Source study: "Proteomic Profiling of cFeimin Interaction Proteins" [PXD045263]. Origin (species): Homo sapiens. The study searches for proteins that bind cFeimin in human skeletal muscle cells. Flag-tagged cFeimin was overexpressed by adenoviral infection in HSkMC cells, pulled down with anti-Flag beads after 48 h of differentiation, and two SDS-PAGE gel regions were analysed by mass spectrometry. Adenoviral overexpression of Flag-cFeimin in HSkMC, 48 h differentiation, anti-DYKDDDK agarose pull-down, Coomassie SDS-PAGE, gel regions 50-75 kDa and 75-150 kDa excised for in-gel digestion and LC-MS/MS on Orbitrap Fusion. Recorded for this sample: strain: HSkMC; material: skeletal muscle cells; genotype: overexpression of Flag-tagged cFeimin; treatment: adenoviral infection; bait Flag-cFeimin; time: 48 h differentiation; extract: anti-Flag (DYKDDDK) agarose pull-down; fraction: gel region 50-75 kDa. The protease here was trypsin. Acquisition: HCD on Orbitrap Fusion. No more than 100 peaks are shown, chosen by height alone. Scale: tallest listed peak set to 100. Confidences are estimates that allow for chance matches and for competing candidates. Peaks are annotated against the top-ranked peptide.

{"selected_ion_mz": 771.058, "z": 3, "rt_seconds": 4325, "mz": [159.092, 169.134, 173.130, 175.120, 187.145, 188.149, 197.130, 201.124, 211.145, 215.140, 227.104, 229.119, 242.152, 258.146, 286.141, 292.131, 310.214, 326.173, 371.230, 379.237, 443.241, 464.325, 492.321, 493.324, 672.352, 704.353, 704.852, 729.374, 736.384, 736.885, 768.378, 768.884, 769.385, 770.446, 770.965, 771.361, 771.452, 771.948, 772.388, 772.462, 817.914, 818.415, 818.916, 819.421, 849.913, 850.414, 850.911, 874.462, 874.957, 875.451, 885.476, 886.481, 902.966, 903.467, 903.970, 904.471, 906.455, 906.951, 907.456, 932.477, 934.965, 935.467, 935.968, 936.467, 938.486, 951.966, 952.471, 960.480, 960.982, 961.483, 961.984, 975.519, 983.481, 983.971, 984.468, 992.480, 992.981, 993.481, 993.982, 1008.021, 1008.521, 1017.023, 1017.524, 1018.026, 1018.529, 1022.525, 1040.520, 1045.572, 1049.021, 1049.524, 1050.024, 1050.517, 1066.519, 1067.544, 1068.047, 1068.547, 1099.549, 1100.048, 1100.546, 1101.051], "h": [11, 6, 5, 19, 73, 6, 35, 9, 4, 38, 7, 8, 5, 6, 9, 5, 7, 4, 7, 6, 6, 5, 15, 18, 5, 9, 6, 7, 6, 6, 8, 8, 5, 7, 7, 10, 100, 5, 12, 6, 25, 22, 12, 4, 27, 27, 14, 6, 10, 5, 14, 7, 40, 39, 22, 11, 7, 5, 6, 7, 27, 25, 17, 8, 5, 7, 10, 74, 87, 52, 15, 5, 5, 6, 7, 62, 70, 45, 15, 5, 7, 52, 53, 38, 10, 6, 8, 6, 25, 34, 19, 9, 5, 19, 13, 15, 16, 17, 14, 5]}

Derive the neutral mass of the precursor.
Applying (m/z − 1.00728) × 3 yields 2310.152 Da.

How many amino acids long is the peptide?
Peptide length = 18 residues.

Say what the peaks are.
175.120 = y1; 729.374 = y5; 885.476 = y6; 443.241 = y6++; 704.353 = y10++; 768.378 = y11++; 849.913 = y12++; 906.455 = y13++; 934.965 = y14++; 992.480 = y15++; 1049.021 = y16++; 1099.549 = y17++; 215.140 = b2; 983.481 = y7-NH3; 672.352 = y10-CH4SO++; 736.384 = y11-CH4SO++; 817.914 = y12-CH4SO++; 874.462 = y13-CH4SO++; 902.966 = y14-CH4SO++; 960.480 = y15-CH4SO++; 983.971 = y15-NH3++; 1017.023 = y16-CH4SO++; 1067.544 = y17-CH4SO++; 197.130 = b2-H2O; 310.214 = b3-H2O; 187.145 = a2; 201.124 = internal-LN[Deamidated]-CO; 229.119 = internal-LN[Deamidated]; 286.141 = internal-LN[Deamidated]G; 292.131 = internal-YQ; 188.149 = a2 M+1; 704.852 = y10++ M+1; 736.885 = y11-CH4SO++ M+1; 768.884 = y11++ M+1; 769.385 = y11++ M+2; 818.415 = y12-CH4SO++ M+1; 818.916 = y12-CH4SO++ M+2; 819.421 = y12-CH4SO++ M+3; 850.414 = y12++ M+1; 850.911 = y12++ M+2; 874.957 = y13-CH4SO++ M+1; 875.451 = y13-CH4SO++ M+2; 886.481 = y6 M+1; 903.467 = y14-CH4SO++ M+1; 903.970 = y14-CH4SO++ M+2; 904.471 = y14-CH4SO++ M+3; 906.951 = y13++ M+1; 907.456 = y13++ M+2; 935.467 = y14++ M+1; 935.968 = y14++ M+2; 936.467 = y14++ M+3; 960.982 = y15-CH4SO++ M+1; 961.483 = y15-CH4SO++ M+2; 961.984 = y15-CH4SO++ M+3; 984.468 = y15-NH3++ M+1; 992.981 = y15++ M+1; 993.481 = y15++ M+2; 993.982 = y15++ M+3; 1017.524 = y16-CH4SO++ M+1; 1018.026 = y16-CH4SO++ M+2; 1018.529 = y16-CH4SO++ M+3; 1049.524 = y16++ M+1; 1050.024 = y16++ M+2; 1050.517 = y16++ M+3; 1068.047 = y17-CH4SO++ M+1; 1068.547 = y17-CH4SO++ M+2; 1100.048 = y17++ M+1; 1100.546 = y17++ M+2; 1101.051 = y17++ M+3

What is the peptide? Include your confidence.
ITLN[Deamidated]GIYQFIM[Oxidation]DRFPFYR [secure, 99%]